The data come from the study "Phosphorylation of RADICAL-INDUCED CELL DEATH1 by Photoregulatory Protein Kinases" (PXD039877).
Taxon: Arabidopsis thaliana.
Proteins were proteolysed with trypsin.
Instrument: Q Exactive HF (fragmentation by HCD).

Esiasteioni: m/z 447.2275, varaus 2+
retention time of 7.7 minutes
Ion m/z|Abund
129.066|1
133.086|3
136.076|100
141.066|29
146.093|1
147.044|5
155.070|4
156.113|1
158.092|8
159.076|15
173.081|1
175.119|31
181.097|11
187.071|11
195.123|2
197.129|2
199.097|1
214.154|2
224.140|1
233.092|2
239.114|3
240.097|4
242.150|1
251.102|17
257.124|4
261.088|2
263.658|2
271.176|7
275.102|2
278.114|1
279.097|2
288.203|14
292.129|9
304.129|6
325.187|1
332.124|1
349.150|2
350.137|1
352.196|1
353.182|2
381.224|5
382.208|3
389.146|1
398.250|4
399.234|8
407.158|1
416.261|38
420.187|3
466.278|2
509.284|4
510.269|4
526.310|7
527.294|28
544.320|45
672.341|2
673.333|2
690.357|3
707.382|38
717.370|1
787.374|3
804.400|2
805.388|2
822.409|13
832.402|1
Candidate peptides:
#1 ADYQQLR (secure)
Mods: none
Molecular formula: C38H60N12O13
Mass error: +0.2 ppm
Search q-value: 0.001
Neutral mass: 892.440 Da
Termini: one end was not made by the enzyme
Order not shown by the fragments: none
Peaks accounted for: y(1) = 175.119, y(2) = 288.203, y(3) = 416.261, y(4) = 544.320, y(5) = 707.382, y(6) = 822.409, b(2) = 187.071, b(3) = 350.137, y(1)-NH3 = 158.092, y(2)-NH3 = 271.176, y(3)-H2O = 398.250, y(3)-NH3 = 399.234, y(4)-H2O = 526.310, y(4)-NH3 = 527.294, y(5)-NH3 = 690.357, y(6)-H2O = 804.400, y(6)-NH3 = 805.388, b(3)-H2O = 332.124, a(2) = 159.076, int QL-CO = 214.154, int QL = 242.150, int DY-CO = 251.102, int QQ = 257.124, int DY = 279.097, int YQ = 292.129, int DYQ = 407.158, int YQQ = 420.187, imm Y = 136.076